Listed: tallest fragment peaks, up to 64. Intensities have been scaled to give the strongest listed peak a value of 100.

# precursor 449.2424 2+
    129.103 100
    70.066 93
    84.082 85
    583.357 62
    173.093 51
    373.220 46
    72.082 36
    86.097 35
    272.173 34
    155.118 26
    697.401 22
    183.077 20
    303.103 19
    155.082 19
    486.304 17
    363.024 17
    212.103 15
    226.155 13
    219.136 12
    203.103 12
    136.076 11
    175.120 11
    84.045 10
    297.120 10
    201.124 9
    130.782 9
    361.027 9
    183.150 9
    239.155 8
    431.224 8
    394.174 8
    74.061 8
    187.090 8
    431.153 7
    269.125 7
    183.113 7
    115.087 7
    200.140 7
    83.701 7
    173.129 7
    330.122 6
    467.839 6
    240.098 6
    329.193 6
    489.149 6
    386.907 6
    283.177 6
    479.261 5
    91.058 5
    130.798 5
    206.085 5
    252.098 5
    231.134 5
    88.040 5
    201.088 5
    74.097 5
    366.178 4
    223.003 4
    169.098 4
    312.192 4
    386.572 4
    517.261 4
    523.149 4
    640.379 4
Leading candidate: EAGGPLTPR (confidence 0.99)
Chemical formula: C38H64N12O13
Calculated mass: 896.4716 Da
Matched intensity: 48%
Backbone bonds with an ion: 7 of 8
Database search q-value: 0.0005
Measured neutral mass: 896.470 Da
Assigned peaks: P immonium 70.066; T immonium 74.061; E-H2O immonium 84.045; L/I immonium 86.097; internal-GP 155.082; a2 173.093; y1 175.120; b2-H2O 183.077; b2 201.088; internal-GGP 212.103; b3-H2O 240.098; y2 272.173; y5-H2O++ 283.177; b4-H2O 297.120; internal-PLT 312.192; y3 373.220; b5-H2O 394.174; y4 486.304; y5 583.357; y6 640.379; y7 697.401

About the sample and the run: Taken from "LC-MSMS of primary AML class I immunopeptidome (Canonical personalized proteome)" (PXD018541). The sample is from Homo sapiens. The sample: material: leukemic blasts; clinical group: acute myeloid leukemia; extract: MHC class I peptides. Enzyme field: none; sample not digested. Run on Q Exactive HF.